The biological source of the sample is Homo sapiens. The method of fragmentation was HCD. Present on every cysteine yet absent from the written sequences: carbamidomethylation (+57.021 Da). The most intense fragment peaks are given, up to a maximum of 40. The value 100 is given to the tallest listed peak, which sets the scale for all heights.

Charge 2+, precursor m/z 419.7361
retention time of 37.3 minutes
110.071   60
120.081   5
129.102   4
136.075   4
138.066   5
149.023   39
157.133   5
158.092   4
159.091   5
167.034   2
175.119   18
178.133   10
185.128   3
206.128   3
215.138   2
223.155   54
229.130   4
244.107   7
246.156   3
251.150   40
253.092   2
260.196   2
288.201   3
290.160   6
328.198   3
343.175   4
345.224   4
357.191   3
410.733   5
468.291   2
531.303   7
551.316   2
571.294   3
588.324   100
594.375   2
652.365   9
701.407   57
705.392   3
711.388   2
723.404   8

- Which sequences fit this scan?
  HLGWVAR
Confidence: 99%
Could also be: -

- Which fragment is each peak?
  110.071 → imm(H)
158.092 → y1-NH3
159.091 → imm(W)
175.119 → y1
223.155 → a2
229.130 → y2-NH3
244.107 → internal GW
246.156 → y2
251.150 → b2
290.160 → b3-H2O
328.198 → y3-NH3
343.175 → internal GWV
345.224 → y3
357.191 → internal LGW
410.733 → precursor-H2O^2+
531.303 → y4
571.294 → y5-NH3
588.324 → y5
701.407 → y6

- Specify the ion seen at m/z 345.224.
  m/z 345.224: y3, the last 3 residues (VAR), charge 1+.

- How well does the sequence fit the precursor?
  The deviation from the calculated m/z of 419.7378 is -3.9 ppm.

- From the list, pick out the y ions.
  y1, y2, y3, y4, y5 and y6.